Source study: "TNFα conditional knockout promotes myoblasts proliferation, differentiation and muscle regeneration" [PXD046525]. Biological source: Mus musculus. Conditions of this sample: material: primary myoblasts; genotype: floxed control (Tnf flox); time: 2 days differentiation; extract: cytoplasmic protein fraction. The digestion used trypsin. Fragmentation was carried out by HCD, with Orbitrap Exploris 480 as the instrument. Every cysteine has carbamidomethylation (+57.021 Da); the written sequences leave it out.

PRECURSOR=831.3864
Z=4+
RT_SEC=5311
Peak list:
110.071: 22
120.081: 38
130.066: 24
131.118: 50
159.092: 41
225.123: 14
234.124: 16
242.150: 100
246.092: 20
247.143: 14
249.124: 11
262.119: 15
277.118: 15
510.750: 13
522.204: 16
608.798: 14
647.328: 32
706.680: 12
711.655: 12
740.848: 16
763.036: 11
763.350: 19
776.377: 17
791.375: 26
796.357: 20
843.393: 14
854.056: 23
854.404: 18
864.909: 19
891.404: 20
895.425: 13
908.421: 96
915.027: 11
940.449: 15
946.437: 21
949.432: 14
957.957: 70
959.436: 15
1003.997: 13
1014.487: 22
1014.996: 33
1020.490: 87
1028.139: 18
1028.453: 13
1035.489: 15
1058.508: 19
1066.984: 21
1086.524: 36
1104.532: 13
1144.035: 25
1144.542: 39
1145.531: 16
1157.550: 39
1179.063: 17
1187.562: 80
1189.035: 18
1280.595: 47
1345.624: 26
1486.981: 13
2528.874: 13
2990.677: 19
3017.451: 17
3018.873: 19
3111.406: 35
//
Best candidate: LQMNFEWSDGSLVSFTHWHPFEPNNFR
Est. probability: 99%
Error: +2.2 ppm
Share of listed intensity explained: 65%
Backbone bonds with an ion: 15 of 26
Protein match: C-type mannose receptor 2 (Mrc2, Q64449)
Taxon: Mus musculus
Neutral mass: 3321.516 Da
Stretches of unproven order: L1-Q2, M3-E6, G10-S11, H17-W18, P20-F21, P23-R27
Marked peaks:
* 242.150 = b2
* 908.421 = y14(2+)
* 1020.490 = y8
* 1187.562 = y20(2+)
* 957.957 = y15(2+)
* 1280.595 = y21(2+)
* 159.092 = imm W
* 1157.550 = y9
* 1144.542 = y19(2+) isotope
* 120.081 = imm F
* 1086.524 = y18(2+)
* 1014.996 = y16(2+) isotope
* 647.328 = y5
* 791.375 = y12(2+)
* 1144.035 = y19(2+)
* 854.056 = y21(3+)
* 1014.487 = y16(2+)
* 110.071 = imm H
* 246.092 = int MN
* 864.909 = y13(2+)
* 763.350 = b6
* 776.377 = y6
* 740.848 = y11(2+)
* 522.204 = int MNFE
* 234.124 = int NF-CO
* 277.118 = int FE
* 262.119 = int NF
* 225.123 = b2-NH3
* 949.432 = b7
* 510.750 = y8(2+)
* 763.036 = y19(3+)
* 249.124 = int FT